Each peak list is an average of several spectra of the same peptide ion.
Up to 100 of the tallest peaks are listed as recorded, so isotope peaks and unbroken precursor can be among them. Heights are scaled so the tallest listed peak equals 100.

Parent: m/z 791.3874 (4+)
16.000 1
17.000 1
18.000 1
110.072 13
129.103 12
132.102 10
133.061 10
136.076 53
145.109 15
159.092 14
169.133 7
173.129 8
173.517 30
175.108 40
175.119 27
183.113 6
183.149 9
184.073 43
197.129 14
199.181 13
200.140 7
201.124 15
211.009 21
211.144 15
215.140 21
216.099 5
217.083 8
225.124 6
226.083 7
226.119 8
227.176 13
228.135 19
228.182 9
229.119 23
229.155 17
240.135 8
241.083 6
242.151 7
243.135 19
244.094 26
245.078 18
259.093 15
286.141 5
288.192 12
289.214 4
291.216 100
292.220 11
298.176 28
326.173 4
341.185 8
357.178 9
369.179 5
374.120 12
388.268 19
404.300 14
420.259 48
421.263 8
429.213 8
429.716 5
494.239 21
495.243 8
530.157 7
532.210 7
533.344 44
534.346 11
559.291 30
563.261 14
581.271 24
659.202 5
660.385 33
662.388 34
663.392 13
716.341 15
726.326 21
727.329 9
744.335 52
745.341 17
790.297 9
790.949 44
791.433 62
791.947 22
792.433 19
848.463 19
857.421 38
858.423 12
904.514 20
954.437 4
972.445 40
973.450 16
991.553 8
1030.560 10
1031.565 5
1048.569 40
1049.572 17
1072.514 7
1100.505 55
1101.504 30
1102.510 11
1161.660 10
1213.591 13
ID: [iTRAQ4plex]-YGESYLDQILNGMDEELGSLEELEK[iTRAQ4plex]
How sure: 99%
Modified residues: an iTRAQ 4-plex tag on the N-terminus and an iTRAQ 4-plex tag on K25; Formula: C132[13C]6H216N30[15N]2O50S; Theoretical neutral mass: 3161.5206 Da; Cleavages seen: 15 of 24; Order not shown by the fragments: Y1-E3, L10-E16, L20-E21
Peak assignments: 136.076 Y immonium; 145.109 cleaved tag; 173.129 int SL-CO; 183.113 int SL-H2O; 199.181 int IL-CO; 200.140 int LN-CO; 201.124 int SL; 215.140 int EL-CO; 216.099 int DQ-CO; 217.083 int ES; 225.124 int EL-H2O; 227.176 int IL; 228.135 int LN; 229.119 int LD; 241.083 int EE-H2O; 242.151 int QI; 243.135 int EL; 244.094 int DQ; 245.078 int DE; 259.093 int EE; 291.216 y1; 292.220 y1 isotope; 357.178 int LDQ; 374.120 int DEE; 420.259 y2; 421.263 y2 isotope; 494.239 b3; 495.243 b3 isotope; 533.344 y3; 534.346 y3 isotope; 563.261 b4-H2O; 581.271 b4; 662.388 y4; 663.392 y4 isotope; 716.341 a5; 726.326 b5-H2O; 727.329 b5-H2O isotope; 744.335 b5; 745.341 b5 isotope; 857.421 b6; 858.423 b6 isotope; 904.514 y6; 954.437 b7-H2O; 972.445 b7; 973.450 b7 isotope; 991.553 y7; 1030.560 y8-H2O; 1031.565 y8-H2O isotope; 1048.569 y8; 1049.572 y8 isotope; 1072.514 a8; 1100.505 b8; 1101.504 b8 isotope; 1102.510 b8 2nd isotope; 1161.660 y9; 1213.591 b9

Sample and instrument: Sample species: Plasmodium falciparum. Method used for fragmentation: HCD.